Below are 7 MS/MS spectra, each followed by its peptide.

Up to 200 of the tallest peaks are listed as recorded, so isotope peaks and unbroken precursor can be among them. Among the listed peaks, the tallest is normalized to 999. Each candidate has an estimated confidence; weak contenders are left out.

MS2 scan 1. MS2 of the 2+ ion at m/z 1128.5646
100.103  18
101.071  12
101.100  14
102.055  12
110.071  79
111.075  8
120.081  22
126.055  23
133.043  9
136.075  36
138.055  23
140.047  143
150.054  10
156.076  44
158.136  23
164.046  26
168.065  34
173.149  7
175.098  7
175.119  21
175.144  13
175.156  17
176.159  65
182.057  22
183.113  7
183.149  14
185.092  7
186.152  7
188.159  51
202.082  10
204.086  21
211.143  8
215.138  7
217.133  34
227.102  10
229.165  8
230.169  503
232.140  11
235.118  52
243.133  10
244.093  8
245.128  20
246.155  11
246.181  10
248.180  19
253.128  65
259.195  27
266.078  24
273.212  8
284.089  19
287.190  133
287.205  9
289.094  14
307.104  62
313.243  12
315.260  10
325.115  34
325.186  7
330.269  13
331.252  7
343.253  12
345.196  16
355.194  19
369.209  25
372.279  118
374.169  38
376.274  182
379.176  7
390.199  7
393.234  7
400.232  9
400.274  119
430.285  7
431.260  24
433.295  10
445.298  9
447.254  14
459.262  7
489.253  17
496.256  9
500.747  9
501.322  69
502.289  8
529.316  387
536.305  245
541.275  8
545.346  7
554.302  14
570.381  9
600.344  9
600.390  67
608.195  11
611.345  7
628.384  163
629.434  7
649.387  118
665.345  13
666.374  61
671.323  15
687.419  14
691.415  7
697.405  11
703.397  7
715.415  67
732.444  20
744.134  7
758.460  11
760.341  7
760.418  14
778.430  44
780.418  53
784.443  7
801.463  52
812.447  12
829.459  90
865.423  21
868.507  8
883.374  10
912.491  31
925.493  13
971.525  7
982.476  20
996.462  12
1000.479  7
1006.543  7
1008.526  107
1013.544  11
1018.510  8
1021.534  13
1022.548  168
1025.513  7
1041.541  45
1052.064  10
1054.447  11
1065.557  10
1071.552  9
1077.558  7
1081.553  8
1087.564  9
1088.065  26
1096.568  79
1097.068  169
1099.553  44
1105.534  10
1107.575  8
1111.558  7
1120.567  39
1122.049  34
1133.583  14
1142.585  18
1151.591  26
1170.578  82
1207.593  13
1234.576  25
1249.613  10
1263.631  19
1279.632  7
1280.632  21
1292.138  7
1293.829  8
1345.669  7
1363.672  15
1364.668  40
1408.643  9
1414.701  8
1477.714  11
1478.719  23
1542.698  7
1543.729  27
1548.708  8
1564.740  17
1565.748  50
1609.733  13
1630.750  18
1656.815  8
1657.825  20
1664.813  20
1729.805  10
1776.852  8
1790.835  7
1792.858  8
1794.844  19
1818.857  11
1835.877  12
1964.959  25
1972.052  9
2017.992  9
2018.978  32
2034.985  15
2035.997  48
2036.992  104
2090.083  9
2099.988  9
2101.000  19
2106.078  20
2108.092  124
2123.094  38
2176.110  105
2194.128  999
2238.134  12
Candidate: (+229.16)-GIEVSNM(+15.99)EEPFEIC(+57.02)K(+229.16) - 99%
Calculated mass: 2255.1220 Da
Share of listed intensity explained: 44%
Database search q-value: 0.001
Protein's organism: Nematostella vectensis
Marked peaks: 102.055 imm(E), 120.081 imm(F), 133.043 imm(C(cam)), 230.169 tag ion, 259.195 a1, 287.190 b1, 372.279 a2, 374.169 int EPF, 376.274 y1, 390.199 int FEI, 400.274 b2, 501.322 a3, 529.316 b3, 536.305 y2, 600.390 a4, 628.384 b4, 649.387 y3, 687.419 a5, 697.405 b5-H2O, 715.415 b5, 760.418 y4-H2O, 778.430 y4, 801.463 a6, 829.459 b6, 912.491 b7-CH4SO, 925.493 y5, 1022.548 y6, 1041.541 b8-CH4SO, 1096.568 p-CH4SO 2+, 1097.068 p-CH4SO 2+ iso1, 1105.534 b8, 1133.583 y7-H2O, 1151.591 y7, 1170.578 b9-CH4SO, 1234.576 b9, 1280.632 y8, 1363.672 y9-CH4SO, 1414.701 b11-CH4SO, 1477.714 y10-CH4SO, 1564.740 y11-CH4SO, 1656.815 b13-CH4SO, 1792.858 y13-CH4SO

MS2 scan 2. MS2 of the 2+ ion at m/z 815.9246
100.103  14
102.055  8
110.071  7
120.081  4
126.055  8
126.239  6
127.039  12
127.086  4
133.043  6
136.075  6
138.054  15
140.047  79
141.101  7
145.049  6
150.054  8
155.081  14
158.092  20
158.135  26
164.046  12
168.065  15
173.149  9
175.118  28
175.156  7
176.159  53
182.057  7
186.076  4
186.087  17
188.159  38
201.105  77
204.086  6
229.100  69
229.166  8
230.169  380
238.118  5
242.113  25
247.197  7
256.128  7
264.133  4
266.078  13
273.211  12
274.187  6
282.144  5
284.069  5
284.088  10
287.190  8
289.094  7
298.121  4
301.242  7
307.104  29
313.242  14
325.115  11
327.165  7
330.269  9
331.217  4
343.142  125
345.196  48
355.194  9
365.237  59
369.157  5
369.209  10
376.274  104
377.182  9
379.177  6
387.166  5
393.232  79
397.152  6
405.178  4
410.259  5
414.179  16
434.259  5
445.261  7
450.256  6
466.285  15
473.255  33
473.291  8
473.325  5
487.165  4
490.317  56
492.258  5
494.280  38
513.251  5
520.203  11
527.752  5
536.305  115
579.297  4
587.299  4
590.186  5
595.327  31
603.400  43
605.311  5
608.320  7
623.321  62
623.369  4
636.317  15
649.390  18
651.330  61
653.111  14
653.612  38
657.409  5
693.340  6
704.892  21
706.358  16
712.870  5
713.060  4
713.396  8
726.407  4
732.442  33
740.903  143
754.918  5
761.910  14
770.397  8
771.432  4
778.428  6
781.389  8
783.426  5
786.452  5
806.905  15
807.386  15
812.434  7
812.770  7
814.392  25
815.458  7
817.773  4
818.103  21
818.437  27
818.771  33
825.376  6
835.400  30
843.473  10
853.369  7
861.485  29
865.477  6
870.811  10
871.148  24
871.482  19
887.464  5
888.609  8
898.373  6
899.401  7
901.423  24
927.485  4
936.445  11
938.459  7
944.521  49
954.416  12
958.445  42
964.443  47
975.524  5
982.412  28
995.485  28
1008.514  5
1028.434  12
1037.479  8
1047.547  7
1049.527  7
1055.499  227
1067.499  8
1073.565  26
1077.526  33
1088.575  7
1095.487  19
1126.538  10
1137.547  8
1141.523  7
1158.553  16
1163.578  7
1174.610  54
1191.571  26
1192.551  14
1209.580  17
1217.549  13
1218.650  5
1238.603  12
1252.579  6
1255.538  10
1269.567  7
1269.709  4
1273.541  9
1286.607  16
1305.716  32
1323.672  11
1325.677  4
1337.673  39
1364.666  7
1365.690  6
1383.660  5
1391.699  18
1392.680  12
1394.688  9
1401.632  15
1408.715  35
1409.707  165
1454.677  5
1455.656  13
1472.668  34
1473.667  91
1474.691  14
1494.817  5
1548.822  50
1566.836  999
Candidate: (+229.16)-YTEM(+15.99)EELNK(+229.16) - 90%
Calculated mass: 1629.8326 Da
Share of listed intensity explained: 24%
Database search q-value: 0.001
Marked peaks: 102.055 imm(E), 136.075 imm(Y), 230.169 tag ion, 365.237 a1, 376.274 y1, 393.232 b1, 466.285 a2, 473.291 y2-NH3, 490.317 y2, 494.280 b2, 595.327 a3, 603.400 y3, 605.311 b3-H2O, 623.321 b3, 706.358 b4-CH4SO, 732.442 y4, 835.400 b5-CH4SO, 843.473 y5-H2O, 861.485 y5, 899.401 b5, 944.521 y6-CH4SO, 964.443 b6-CH4SO, 1008.514 y6, 1028.434 b6, 1073.565 y7-CH4SO, 1077.526 b7-CH4SO, 1141.523 b7, 1174.610 y8-CH4SO, 1191.571 b8-CH4SO, 1238.603 y8

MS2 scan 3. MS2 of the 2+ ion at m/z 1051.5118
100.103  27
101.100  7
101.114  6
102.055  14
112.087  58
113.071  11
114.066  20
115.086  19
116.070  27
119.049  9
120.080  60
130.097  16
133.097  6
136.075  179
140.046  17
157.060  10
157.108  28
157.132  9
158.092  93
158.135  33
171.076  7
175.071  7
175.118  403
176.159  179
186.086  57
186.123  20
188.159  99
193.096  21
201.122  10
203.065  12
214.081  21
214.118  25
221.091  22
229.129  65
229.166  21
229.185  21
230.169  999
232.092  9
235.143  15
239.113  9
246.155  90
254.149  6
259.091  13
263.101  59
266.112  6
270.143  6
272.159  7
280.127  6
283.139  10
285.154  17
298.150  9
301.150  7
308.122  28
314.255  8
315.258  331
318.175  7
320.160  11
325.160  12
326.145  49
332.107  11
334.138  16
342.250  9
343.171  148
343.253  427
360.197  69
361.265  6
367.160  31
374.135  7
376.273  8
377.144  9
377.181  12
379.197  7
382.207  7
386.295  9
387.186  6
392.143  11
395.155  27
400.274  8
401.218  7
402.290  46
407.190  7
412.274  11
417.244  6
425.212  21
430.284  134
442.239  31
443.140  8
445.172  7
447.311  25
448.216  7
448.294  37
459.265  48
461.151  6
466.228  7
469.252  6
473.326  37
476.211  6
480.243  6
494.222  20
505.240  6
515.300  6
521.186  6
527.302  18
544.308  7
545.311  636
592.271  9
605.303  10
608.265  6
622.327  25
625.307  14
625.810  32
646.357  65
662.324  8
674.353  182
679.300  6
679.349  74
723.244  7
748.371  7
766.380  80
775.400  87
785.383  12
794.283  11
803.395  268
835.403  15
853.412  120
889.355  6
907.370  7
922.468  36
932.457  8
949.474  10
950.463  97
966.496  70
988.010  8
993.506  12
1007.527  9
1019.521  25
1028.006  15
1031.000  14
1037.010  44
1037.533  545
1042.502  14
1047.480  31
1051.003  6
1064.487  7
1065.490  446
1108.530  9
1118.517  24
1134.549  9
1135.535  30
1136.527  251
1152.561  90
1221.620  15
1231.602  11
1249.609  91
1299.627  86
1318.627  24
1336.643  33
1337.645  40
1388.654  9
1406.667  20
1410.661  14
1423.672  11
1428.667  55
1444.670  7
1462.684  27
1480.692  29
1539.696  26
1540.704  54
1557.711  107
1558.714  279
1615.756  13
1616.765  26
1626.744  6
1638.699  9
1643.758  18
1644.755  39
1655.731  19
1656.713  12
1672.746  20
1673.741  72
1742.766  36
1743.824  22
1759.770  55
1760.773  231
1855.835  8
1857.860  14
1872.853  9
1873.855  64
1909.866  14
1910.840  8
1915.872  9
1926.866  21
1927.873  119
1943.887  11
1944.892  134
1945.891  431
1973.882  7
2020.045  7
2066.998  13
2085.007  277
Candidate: (+229.16)-LSDEEFDALSSGYVNAR - 99%
Calculated mass: 2101.0167 Da
Share of listed intensity explained: 71%
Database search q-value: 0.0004
Protein's organism: Nematostella vectensis
Marked peaks: 102.055 imm(E), 112.087 imm(R-NH3), 120.080 imm(F), 136.075 imm(Y), 157.060 int SS-H2O, 157.108 y1-H2O, 158.092 y1-NH3, 175.071 int SS, 175.118 y1, 186.086 int NA, 186.123 int VN-CO, 193.096 int GY-CO, 201.122 int LS, 203.065 int SD, 214.081 int SSG-H2O, 214.118 int VN, 221.091 int GY, 229.129 y2-NH3, 230.169 tag ion, 232.092 int SSG, 246.155 y2, 254.149 int ALS-H2O, 259.091 int EE, 263.101 int FD, 272.159 int ALS, 285.154 int VNA, 308.122 int SGY, 315.258 a1, 320.160 int GYV, 332.107 int SDE, 334.138 int FDA, 343.171 y3-NH3, 343.253 b1, 360.197 y3, 374.135 int EFD-H2O, 377.181 int YVN, 387.186 int DALS, 392.143 int EFD, 395.155 int SSGY, 402.290 a2, 407.190 int SGYV, 412.274 b2-H2O, 430.284 b2, 442.239 y4-NH3, 448.216 int YVNA, 459.265 y4, 461.151 int SDEE, 521.186 int DEEF, 527.302 b3-H2O, 545.311 b3, 605.303 y5-NH3, 622.327 y5, 646.357 a4, 662.324 y6-NH3, 674.353 b4, 679.349 y6, 748.371 y7-H2O, 766.380 y7, 775.400 a5, 785.383 b5-H2O, 803.395 b5, 835.403 y8-H2O, 853.412 y8, 922.468 a6, 932.457 b6-H2O, 949.474 y9-NH3, 950.463 b6, 966.496 y9, 1019.521 y10-H2O, 1037.533 y10, 1042.502 p-H2O 2+, 1047.480 b7-H2O, 1065.490 b7, 1108.530 a8, 1118.517 b8-H2O, 1134.549 y11-H2O, 1135.535 y11-NH3, 1136.527 b8, 1152.561 y11, 1221.620 a9, 1231.602 b9-H2O, 1249.609 b9, 1299.627 y12, 1318.627 b10-H2O, 1336.643 b10, 1337.645 b10 iso1, 1410.661 y13-H2O, 1423.672 b11, 1428.667 y13, 1462.684 b12-H2O, 1480.692 b12, 1539.696 y14-H2O, 1557.711 y14, 1615.756 a13, 1643.758 b13, 1672.746 y15, 1759.770 y16

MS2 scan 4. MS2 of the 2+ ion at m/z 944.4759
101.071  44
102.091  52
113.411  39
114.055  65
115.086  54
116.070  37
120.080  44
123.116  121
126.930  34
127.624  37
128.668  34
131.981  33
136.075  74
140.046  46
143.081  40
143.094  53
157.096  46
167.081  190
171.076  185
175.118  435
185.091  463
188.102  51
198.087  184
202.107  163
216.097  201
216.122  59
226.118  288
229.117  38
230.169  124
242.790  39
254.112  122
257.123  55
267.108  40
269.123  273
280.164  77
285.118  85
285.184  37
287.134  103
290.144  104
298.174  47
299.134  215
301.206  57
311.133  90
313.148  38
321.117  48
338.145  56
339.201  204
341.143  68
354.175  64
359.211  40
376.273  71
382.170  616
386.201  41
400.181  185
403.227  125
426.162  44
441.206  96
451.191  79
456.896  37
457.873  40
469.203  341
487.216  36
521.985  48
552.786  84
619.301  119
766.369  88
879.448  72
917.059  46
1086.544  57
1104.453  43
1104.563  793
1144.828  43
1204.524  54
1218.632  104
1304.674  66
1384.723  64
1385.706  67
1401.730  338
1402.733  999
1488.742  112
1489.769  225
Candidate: (+42.01)-AANTSPSLPQLFSELDR - 99%
Calculated mass: 1886.9374 Da
Share of listed intensity explained: 59%
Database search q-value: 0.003
Protein's organism: Nematostella vectensis
Marked peaks: 101.071 imm(Q), 114.055 b1, 120.080 imm(F), 157.096 a2, 167.081 b2-H2O, 175.118 y1, 185.091 b2, 188.102 int NT-CO, 198.087 int NT-H2O, 216.097 int NT, 226.118 int PQ, 229.117 int LD, 269.123 int ANT-H2O, 280.164 int PSL-H2O, 287.134 int ANT, 290.144 y2, 298.174 int PSL, 299.134 b3, 339.201 int LPQ, 382.170 b4-H2O, 386.201 y3-NH3, 400.181 b4, 403.227 y3, 469.203 b5-H2O, 487.216 b5, 552.786 y9 2+, 619.301 y5, 766.369 y6, 879.448 y7, 1086.544 y9-H2O, 1104.563 y9, 1304.674 y11, 1401.730 y12

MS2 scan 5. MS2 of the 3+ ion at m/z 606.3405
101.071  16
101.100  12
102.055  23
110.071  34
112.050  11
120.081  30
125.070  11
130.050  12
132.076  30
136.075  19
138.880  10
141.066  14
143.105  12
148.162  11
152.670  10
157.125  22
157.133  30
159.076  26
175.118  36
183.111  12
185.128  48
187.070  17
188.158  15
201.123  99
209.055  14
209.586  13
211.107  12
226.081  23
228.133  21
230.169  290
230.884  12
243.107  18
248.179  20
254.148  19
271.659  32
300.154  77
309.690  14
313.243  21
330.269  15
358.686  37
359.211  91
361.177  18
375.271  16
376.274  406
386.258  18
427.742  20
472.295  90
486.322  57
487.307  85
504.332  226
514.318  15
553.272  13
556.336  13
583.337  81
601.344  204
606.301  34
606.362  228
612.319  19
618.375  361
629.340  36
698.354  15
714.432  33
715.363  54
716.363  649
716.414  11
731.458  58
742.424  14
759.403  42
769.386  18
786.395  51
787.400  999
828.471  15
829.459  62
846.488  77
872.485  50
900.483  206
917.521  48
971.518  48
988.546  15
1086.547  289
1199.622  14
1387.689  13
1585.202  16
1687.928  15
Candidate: (+229.16)-ELEDALADLNQK(+229.16) - 99%
Calculated mass: 1815.9984 Da
Share of listed intensity explained: 75%
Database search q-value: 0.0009
Protein's organism: Nematostella vectensis
Marked peaks: 101.071 imm(Q), 102.055 imm(E), 157.133 int AL-CO, 159.076 int DA-CO, 185.128 int AL, 187.070 int DA, 228.133 int LN, 230.169 tag ion, 243.107 int NQ, 300.154 int DAL, 309.690 y3 2+, 359.211 b1, 376.274 y1, 472.295 b2, 486.322 y2-H2O, 487.307 y2-NH3, 504.332 y2, 618.375 y3, 698.354 b4-H2O, 714.432 y4-NH3, 716.363 b4, 731.458 y4, 759.403 a5, 769.386 b5-H2O, 787.400 b5, 828.471 y5-H2O, 829.459 y5-NH3, 846.488 y5, 872.485 a6, 900.483 b6, 917.521 y6, 971.518 b7, 1086.547 b8, 1199.622 b9

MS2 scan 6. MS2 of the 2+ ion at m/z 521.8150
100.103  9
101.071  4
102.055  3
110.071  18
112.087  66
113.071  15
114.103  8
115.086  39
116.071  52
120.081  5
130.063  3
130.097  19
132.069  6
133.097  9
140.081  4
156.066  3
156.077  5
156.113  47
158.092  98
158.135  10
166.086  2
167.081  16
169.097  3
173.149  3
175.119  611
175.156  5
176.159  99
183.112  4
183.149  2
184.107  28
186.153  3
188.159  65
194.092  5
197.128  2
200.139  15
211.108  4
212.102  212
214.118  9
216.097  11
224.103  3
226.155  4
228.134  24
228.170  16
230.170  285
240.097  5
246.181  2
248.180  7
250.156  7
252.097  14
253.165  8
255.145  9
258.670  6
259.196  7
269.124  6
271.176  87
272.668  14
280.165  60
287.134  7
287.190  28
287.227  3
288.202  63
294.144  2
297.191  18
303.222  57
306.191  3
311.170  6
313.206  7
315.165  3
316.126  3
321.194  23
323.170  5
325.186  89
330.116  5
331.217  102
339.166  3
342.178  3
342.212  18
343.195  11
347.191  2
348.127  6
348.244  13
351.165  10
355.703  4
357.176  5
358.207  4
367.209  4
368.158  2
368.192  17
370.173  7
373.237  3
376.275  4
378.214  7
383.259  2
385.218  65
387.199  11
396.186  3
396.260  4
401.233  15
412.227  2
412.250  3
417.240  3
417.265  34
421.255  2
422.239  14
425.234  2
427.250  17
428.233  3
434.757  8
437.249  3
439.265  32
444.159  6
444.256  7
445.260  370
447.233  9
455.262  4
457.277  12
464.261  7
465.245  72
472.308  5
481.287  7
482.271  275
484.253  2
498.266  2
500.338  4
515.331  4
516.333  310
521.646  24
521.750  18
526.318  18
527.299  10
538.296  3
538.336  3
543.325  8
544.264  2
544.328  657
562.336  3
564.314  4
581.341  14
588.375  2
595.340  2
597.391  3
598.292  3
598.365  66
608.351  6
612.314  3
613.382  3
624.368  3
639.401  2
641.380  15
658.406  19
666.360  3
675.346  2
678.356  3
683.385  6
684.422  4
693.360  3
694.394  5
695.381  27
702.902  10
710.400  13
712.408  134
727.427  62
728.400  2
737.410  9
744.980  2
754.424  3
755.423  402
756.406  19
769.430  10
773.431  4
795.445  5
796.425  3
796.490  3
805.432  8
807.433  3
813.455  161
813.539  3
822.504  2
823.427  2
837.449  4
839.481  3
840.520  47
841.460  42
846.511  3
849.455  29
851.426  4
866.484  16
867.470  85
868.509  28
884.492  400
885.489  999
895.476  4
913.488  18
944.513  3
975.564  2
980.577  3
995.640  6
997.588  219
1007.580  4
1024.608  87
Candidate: (+229.16)-TNVPNIR - 98%
Calculated mass: 1041.6134 Da
Share of listed intensity explained: 55%
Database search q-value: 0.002
Protein's organism: Nematostella vectensis
Marked peaks: 112.087 imm(R-NH3), 158.092 y1-NH3, 175.119 y1, 184.107 int PN-CO, 197.128 int VP, 200.139 int NI-CO, 212.102 int PN, 214.118 int NV, 228.134 int NI, 230.170 tag ion, 271.176 y2-NH3, 288.202 y2, 303.222 a1, 311.170 int NVP, 325.186 int PNI, 331.217 b1, 385.218 y3-NH3, 417.265 a2, 427.250 b2-H2O, 428.233 b2-NH3, 445.260 b2, 481.287 y4-H2O, 482.271 y4-NH3, 516.333 a3, 526.318 b3-H2O, 527.299 b3-NH3, 544.328 b3, 581.341 y5-NH3, 598.365 y5, 613.382 a4, 641.380 b4, 695.381 y6-NH3, 712.408 y6, 727.427 a5, 737.410 b5-H2O, 755.423 b5, 868.509 b6

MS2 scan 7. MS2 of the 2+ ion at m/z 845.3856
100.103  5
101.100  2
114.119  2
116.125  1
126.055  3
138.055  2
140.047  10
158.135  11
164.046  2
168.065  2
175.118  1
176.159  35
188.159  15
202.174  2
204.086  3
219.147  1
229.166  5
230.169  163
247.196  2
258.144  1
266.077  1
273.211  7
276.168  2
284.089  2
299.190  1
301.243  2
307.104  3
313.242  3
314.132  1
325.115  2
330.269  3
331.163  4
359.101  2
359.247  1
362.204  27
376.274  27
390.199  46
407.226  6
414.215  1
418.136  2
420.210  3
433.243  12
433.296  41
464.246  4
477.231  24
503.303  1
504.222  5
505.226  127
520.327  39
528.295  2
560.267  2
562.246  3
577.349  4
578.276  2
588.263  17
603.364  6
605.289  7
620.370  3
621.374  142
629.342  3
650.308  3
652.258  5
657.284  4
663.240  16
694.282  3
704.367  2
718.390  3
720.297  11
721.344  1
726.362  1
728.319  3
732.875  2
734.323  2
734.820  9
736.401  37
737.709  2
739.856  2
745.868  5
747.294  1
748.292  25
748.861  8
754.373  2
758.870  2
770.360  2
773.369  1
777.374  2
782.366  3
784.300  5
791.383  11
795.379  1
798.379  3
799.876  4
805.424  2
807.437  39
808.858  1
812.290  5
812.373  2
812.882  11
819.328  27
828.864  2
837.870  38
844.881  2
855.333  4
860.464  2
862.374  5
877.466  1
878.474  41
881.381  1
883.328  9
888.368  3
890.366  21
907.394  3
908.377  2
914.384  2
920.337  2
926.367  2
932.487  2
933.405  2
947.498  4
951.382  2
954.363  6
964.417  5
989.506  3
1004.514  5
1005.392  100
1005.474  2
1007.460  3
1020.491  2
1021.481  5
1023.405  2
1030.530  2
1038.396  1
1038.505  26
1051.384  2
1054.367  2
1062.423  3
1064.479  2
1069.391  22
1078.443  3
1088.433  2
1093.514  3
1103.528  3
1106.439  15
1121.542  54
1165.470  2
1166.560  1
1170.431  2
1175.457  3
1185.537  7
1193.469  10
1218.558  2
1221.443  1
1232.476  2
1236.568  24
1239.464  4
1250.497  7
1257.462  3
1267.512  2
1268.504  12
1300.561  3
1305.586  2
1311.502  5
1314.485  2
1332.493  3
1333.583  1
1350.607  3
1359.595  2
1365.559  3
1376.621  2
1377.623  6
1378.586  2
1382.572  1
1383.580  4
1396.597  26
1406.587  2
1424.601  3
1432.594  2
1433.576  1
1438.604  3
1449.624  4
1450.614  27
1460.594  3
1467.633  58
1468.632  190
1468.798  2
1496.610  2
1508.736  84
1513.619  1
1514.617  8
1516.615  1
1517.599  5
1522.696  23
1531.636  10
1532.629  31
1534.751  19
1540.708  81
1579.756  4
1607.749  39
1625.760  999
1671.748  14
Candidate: (+229.16)-C(+57.02)DM(+15.99)C(+57.02)AADTSGK(+229.16) - 99%
Calculated mass: 1688.7574 Da
Share of listed intensity explained: 36%
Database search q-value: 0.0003
Protein's organism: Nematostella vectensis
Marked peaks: 230.169 tag ion, 359.247 y1-NH3, 362.204 a1, 376.274 y1, 390.199 b1, 418.136 int C(+57.02)AAD, 433.296 y2, 477.231 a2, 503.303 y3-NH3, 505.226 b2, 520.327 y3, 588.263 b3-CH4SO, 603.364 y4-H2O, 621.374 y4, 652.258 b3, 718.390 y5-H2O, 736.401 y5, 748.292 b4-CH4SO, 784.300 a4, 807.437 y6, 812.290 b4, 819.328 b5-CH4SO, 855.333 a5, 860.464 y7-H2O, 878.474 y7, 883.328 b5, 890.366 b6-CH4SO, 926.367 a6, 954.363 b6, 1005.392 b7-CH4SO, 1020.491 y8-H2O, 1021.481 y8-NH3, 1038.505 y8, 1051.384 b7-H2O, 1069.391 b7, 1106.439 b8-CH4SO, 1121.542 y9-CH4SO, 1170.431 b8, 1185.537 y9, 1193.469 b9-CH4SO, 1236.568 y10-CH4SO, 1239.464 b9-H2O, 1250.497 b10-CH4SO, 1257.462 b9, 1300.561 y10, 1314.485 b10

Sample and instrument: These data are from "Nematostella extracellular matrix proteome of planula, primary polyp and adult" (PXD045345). Biological source: Nematostella vectensis. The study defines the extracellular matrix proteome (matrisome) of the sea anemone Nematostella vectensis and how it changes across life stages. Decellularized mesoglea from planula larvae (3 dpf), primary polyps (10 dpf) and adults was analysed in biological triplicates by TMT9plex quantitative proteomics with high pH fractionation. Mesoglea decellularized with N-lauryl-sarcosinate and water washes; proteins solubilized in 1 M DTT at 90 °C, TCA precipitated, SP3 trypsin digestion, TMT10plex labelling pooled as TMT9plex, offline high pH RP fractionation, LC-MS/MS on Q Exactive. Cleaved with trypsin. Mass spectrometer: Q Exactive.